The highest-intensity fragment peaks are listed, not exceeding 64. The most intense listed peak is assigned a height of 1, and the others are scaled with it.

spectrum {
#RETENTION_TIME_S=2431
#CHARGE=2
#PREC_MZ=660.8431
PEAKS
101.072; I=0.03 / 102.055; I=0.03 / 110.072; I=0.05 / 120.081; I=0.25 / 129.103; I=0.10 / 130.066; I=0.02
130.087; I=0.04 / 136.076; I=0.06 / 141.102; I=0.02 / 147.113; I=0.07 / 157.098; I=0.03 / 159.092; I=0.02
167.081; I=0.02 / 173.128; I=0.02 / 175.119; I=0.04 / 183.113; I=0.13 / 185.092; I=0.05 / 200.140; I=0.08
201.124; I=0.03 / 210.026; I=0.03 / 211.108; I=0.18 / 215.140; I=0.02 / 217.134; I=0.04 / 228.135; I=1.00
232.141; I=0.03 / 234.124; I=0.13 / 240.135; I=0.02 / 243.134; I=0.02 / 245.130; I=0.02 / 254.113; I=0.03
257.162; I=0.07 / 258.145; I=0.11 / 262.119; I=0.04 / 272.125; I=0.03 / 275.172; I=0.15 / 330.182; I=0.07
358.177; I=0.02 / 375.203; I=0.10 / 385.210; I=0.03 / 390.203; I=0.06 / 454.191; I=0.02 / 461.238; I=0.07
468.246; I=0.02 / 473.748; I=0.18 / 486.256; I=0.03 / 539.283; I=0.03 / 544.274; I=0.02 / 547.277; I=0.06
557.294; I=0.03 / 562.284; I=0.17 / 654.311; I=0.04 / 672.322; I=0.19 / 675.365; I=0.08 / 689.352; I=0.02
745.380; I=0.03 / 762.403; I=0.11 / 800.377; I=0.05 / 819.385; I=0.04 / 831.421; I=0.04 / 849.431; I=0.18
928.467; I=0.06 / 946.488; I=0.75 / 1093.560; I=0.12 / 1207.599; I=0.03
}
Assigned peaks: 147.11 = y1; 275.17 = y2; 390.20 = y3; 461.24 = y4; 562.28 = y5; 675.37 = y6; 762.40 = y7; 849.43 = y8; 946.49 = y9; 473.75 = y9^2; 1093.56 = y10; 547.28 = y10^2; 1207.60 = y11; 228.14 = b2; 375.20 = b3; 129.10 = y1-H2O; 130.09 = y1-NH3; 257.16 = y2-H2O; 258.15 = y2-NH3; 544.27 = y5-H2O; 745.38 = y7-NH3; 831.42 = y8-H2O; 211.11 = b2-NH3; 358.18 = b3-NH3; 200.14 = a2; 157.10 = int PS-CO; 167.08 = int PS-H2O; 173.13 = int SL-CO; 183.11 = int SL-H2O; 185.09 = int PS; 201.12 = int SL; 215.14 = int LT; 217.13 = int FP-CO; 234.12 = int NF-CO; 245.13 = int FP; 254.11 = int PSS-H2O; 262.12 = int NF; 272.13 = int PSS; 385.21 = int PSSL; 486.26 = int PSSLT; 557.29 = int PSSLTA; 101.07 = imm(Q); 120.08 = imm(F)
Top candidate: INFPSSLTADQK (high)
Calculated monoisotopic mass: 1319.6721 Da | Precursor error: -0.4 ppm | Protein match: J domain-containing protein (FUG_LOCUS89396, A0A2H3HA84) | Location: 349-360 | Species: Gibberella zeae | Order taken from the database: none

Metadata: The sample was prepared from Fusarium graminearum. Protease used: trypsin. Note that the instrument was Q Exactive.